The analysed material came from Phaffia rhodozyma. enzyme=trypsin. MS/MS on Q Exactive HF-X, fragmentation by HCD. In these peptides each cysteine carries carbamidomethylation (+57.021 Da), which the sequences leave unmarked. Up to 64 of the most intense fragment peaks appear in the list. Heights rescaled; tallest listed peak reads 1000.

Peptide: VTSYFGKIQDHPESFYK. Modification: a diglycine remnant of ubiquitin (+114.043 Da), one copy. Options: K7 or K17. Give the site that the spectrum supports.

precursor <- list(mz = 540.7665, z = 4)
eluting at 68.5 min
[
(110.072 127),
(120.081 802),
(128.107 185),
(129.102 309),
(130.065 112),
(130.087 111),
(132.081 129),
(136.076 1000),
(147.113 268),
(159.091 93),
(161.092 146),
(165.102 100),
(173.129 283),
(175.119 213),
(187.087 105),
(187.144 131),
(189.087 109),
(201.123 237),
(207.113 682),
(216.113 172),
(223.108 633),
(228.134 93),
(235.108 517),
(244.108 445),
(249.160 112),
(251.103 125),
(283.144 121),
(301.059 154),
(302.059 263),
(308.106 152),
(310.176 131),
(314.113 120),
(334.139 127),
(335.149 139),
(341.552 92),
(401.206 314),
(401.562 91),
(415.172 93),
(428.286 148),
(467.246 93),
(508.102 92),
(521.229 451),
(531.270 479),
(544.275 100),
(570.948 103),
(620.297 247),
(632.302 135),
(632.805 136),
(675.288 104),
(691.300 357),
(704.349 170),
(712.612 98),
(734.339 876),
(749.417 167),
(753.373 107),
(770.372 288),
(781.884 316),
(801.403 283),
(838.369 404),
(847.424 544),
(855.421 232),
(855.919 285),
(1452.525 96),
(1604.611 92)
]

site: K7 | peptide: VTSYFGK(+114.04)IQDHPESFYK. Modification at K7 explains y1 at 147.113, y10++ at 632.302 and y6 at 770.372; modification at K17 does not.

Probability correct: 99%
Labelled peaks:
110.072	immonium H
120.081	immonium F
129.102	y1-H2O
130.087	y1-NH3
136.076	immonium Y
147.113	y1
173.129	a2
201.123	b2
310.176	y2
544.275	y4
632.302	y10++
632.805	y10++ iso1
753.373	y11++
770.372	y6
781.884	y12++
855.421	y13++
855.919	y13++ iso1